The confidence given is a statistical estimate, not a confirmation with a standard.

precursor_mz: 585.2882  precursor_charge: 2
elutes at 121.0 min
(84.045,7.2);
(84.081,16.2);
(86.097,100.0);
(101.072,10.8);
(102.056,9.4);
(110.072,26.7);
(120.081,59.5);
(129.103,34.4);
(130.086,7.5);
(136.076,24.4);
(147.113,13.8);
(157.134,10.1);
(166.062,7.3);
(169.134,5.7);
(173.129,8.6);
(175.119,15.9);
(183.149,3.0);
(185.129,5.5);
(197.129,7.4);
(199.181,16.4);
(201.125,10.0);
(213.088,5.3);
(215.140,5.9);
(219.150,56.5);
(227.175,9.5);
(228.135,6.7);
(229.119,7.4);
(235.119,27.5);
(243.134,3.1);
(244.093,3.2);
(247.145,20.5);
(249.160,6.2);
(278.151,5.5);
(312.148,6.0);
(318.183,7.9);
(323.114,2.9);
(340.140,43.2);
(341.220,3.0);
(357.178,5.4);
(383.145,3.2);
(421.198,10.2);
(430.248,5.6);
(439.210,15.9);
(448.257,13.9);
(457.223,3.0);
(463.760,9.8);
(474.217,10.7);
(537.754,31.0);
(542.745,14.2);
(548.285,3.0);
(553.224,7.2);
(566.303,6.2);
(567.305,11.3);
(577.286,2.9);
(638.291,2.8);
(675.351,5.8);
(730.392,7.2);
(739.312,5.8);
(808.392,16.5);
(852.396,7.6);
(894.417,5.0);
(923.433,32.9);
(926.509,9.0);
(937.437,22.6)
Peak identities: 86.097 -> L/I immonium; 120.081 -> F immonium; 219.150 -> a2; 129.103 -> y1-H2O; 923.433 -> y8; 247.145 -> b2; 84.081 -> K-NH3 immonium; 147.113 -> y1; 102.056 -> E immonium; 318.183 -> b3; 852.396 -> y7; 130.086 -> y1-NH3; 84.045 -> E-H2O immonium; 739.312 -> y6; 357.178 -> int. LEN; 383.145 -> y3
Suggested sequence: FVALENISC[Methylthio]K
How sure: 99%
Calculated mass: 1168.5621 Da | Error: -0.2 ppm | Explained intensity: 44% | Bond coverage: 5 of 9 | Species: Homo sapiens | Neutral mass: 1168.562 Da | Order not fixed by the main ion series: F1-V2, E5-I7, S8-C9

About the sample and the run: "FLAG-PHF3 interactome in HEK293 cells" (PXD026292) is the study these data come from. The sample was taken from Homo sapiens. Experimental condition: strain: HEK293T; material: cells (anti-FLAG immunoprecipitate); treatment: empty vector control; time: 48 h after transfection; extract: glycine eluate, trypsin digest. The protease used was trypsin. Spectra from Q Exactive, fragmentation method HCD.